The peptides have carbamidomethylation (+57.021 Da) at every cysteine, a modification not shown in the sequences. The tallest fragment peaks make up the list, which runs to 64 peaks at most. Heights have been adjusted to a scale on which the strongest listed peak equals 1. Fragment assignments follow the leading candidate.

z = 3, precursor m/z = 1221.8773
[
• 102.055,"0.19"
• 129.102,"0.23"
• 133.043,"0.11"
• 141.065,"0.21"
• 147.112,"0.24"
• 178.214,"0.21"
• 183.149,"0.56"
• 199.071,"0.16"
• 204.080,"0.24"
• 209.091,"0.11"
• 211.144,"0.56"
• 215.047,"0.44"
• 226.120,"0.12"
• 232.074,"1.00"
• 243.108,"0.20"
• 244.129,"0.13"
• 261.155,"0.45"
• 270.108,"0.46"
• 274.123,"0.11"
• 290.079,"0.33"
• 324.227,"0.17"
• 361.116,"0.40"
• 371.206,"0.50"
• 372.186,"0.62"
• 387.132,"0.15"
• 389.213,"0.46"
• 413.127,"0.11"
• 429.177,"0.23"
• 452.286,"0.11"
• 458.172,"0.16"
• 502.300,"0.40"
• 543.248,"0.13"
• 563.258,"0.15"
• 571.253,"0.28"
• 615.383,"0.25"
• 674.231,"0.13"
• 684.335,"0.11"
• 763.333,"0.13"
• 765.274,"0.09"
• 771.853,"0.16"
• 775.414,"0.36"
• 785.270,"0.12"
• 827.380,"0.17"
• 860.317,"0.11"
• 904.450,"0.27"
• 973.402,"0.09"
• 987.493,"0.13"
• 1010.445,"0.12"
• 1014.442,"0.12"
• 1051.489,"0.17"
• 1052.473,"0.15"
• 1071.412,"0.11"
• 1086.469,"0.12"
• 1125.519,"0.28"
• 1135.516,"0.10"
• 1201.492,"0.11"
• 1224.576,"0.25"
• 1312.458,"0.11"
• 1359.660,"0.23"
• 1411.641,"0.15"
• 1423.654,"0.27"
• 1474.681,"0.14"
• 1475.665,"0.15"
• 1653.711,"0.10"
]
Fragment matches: imm E at 102.055 | y(1)-H2O at 129.102 | imm C(cam) at 133.043 | y(1) at 147.112 | a(2) at 204.080 | b(2) at 232.074 | y(2)-NH3 at 244.129 | y(2) at 261.155 | int. PII at 324.227 | b(3) at 361.116 | y(3)-H2O at 371.206 | y(3)-NH3 at 372.186 | int. CEP at 387.132 | y(3) at 389.213 | int. PIIQ at 452.286 | b(4) at 458.172 | y(4) at 502.300 | b(5) at 571.253 | y(5) at 615.383 | b(6) at 684.335 | y(6) at 775.414 | y(7) at 904.450 | y(8)-CH4SO at 987.493 | y(8) at 1051.489 | y(12)-CH4SO at 1359.660 | y(12) at 1423.654 | y(13)-CH4SO at 1474.681
Call: ACEPIIQNFCHDVADNQIDSGDLM[Oxidation]ECLIQNK (90%)
PTMs: oxidation on M24; Formula: C151H239N43O55S4; Precursor mass error: -0.2 ppm; Matched intensity: 53%; Order not fixed by the main ion series: A1-C2, Q7-D19, S20-L23

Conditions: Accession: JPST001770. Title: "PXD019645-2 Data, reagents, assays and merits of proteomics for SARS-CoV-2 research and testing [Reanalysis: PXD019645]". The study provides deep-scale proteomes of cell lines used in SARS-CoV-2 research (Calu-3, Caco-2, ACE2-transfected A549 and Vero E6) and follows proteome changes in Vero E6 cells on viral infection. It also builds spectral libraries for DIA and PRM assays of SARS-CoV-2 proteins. Digestion of the proteins employed trypsin. Data were collected on Orbitrap Fusion Lumos.